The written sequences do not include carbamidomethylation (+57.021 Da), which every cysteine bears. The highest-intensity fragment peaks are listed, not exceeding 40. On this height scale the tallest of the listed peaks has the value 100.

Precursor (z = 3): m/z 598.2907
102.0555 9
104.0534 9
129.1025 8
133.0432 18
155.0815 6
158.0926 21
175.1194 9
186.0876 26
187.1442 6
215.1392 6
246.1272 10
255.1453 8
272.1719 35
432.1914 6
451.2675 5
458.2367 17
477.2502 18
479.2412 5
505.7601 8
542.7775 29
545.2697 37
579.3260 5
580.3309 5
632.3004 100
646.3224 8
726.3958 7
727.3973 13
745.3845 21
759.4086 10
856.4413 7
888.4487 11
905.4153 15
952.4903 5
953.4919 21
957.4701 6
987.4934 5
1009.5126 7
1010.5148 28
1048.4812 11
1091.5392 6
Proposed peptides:
  MGKDITLECISSGEPR [99%]
Formula: C73H125N21O27S2 | Calculated monoisotopic mass: 1791.8495 Da | Precursor error: +0.4 ppm | Backbone bonds with an ion: 9 of 15 | Source protein: Basement membrane-specific heparan sulfate proteoglycan core protein (Hspg2, Q05793) | Position in protein: 2448-2463 | Protein's organism: Mus musculus | Precursor neutral mass: 1791.850 Da
Peak labels: y1 175.1194, y2 272.1719, y4 458.2367, y6 632.3004, y7 745.3845, y8 905.4153, b4 432.1914, b6 646.3224, b7 759.4086, b8 888.4487, b9 1048.4812, y1-NH3 158.0926, y2-NH3 255.1453, int. IT-CO 187.1442, int. IT 215.1392, Imm-E 102.0555, Imm-M 104.0534, Imm-C(cam) 133.0432
Probably co-isolated: NAGPEFQYIR, 2+, precursor 597.80. Ions: b2 186.0876, y3 451.2675, y4 579.3260, y5 726.3958, y7 952.4903, y8 1009.5126

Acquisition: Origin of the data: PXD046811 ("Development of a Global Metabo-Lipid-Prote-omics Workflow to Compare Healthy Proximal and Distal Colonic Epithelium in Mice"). The biological source of the sample is Mus musculus. Conditions of this sample: genotype: wild type; health: healthy. The protease used was trypsin. Spectra were acquired by HCD fragmentation; the instrument was Q Exactive HF-X.